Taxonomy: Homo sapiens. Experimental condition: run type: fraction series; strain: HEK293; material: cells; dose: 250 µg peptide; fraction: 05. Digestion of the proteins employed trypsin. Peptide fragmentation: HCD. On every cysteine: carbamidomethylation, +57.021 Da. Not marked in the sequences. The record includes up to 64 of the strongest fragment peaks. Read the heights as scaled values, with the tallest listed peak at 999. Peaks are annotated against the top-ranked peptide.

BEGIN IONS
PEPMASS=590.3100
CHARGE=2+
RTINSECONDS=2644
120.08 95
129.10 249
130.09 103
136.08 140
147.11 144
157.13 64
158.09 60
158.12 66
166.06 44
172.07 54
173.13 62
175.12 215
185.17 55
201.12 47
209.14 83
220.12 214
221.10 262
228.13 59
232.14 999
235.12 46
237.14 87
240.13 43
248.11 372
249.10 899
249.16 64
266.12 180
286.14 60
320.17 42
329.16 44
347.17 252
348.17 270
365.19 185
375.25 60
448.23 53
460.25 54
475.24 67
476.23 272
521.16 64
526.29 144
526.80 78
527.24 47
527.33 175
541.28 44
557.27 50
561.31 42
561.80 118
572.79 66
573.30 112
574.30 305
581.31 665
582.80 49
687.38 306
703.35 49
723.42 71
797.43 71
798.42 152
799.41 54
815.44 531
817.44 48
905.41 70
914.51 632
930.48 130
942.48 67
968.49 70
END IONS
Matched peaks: 175.12 = y1 +R; 232.14 = y2 +G; 347.17 = y3 +N[+0.9840]; 460.25 = y4 +L; 574.30 = y5 +N; 687.38 = y6 +I; 815.44 = y7 +Q; 914.51 = y8 +V; 526.29 = y9²⁺ +H; 266.12 = b2 +QH; 365.19 = b3 +V; 158.09 = y1-NH3; 329.16 = y3-H2O; 557.27 = y5-NH3; 798.42 = y7-NH3; 248.11 = b2-H2O; 249.10 = b2-NH3; 348.17 = b3-NH3; 475.24 = b4-H2O; 476.23 = b4-NH3; 703.35 = b6-NH3; 930.48 = b8-H2O; 581.31 = precursor-H2O²⁺; 209.14 = int. HV-CO; 228.13 = int. VQ; 237.14 = int. HV; 286.14 = int. LN[+0.9840]G
Candidate peptides: {"QHVQINLN[+0.9840]GR": "probable, 90%"}
Mods: deamidation on N8; Calculated monoisotopic mass: 1178.6156 Da; Intensity explained: 69%; Taxon: Homo sapiens; Measured neutral mass: 1178.605 Da; Order taken from the database: none